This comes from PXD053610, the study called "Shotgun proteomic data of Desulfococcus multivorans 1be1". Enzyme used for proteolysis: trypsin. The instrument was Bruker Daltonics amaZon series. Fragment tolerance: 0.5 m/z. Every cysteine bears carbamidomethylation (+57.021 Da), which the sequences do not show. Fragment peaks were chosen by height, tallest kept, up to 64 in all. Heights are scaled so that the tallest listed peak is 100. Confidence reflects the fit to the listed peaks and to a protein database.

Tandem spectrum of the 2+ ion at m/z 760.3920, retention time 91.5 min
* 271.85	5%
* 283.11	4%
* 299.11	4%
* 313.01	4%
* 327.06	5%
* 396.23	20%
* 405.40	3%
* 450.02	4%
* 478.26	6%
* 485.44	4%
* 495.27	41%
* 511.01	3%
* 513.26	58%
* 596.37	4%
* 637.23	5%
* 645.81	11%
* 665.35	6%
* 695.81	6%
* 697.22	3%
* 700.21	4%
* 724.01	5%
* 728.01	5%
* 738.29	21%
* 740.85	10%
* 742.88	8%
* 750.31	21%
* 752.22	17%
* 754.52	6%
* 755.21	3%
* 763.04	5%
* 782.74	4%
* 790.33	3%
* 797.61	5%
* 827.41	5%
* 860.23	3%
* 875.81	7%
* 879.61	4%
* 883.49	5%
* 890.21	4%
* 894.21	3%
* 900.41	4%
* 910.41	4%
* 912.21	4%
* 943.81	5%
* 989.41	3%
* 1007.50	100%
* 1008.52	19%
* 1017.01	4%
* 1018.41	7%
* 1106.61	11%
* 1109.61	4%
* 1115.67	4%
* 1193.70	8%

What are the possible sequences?
GGLVSVPTATTMTER (very high, 99%)

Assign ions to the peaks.
299.11  a4
327.06  b4
396.23  b5-H2O
485.44  a6
495.27  b6-H2O
513.26  b6
637.23  y5
738.29  y6
752.22  precursor-NH3 2+
883.49  b10
910.41  y8
989.41  y9-H2O
1007.50  y9
1008.52  y9 13C
1106.61  y10
1115.67  b12
1193.70  y11